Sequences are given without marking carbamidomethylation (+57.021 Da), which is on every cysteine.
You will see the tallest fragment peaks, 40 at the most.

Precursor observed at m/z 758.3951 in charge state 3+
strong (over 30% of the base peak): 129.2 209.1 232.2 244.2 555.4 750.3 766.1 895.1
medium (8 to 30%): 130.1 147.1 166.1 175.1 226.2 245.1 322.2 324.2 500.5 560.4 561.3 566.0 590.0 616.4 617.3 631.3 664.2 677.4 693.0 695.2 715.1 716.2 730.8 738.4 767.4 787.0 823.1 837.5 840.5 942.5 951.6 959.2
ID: AHIKEVAEHGGMAQAISEGIPK, high, 90%
Formula: C98H161N29O31S
Precursor error: +0.0 ppm
Intensity explained: 41%
Protein: Probable methylmalonyl-CoA mutase large subunit (MSMEG_3159, A0QX36)
Protein positions: 439-460
Protein's organism: Mycolicibacterium smegmatis
Observed mass: 2272.163 Da
Peak annotations: y1-H2O 129.2; y1 147.1; b2 209.1; y2 244.2; b3 322.2; b12(2+) 631.3; b20(3+) 677.4; b14(2+) 730.8; b15(2+) 766.1; y9 942.5; b19(2+) 959.2

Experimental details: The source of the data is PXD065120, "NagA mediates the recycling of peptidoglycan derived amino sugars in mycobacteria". The sample was sourced from Mycolicibacterium smegmatis. The sample: material: whole cells; medium: Middlebrook 7H9; time: mid-exponential phase (OD600 0.8); genotype: wild type. The digest was prepared with trypsin. Mass spectrometer used: Orbitrap Fusion. Fragment masses are of low resolution, good to about 0.5 m/z.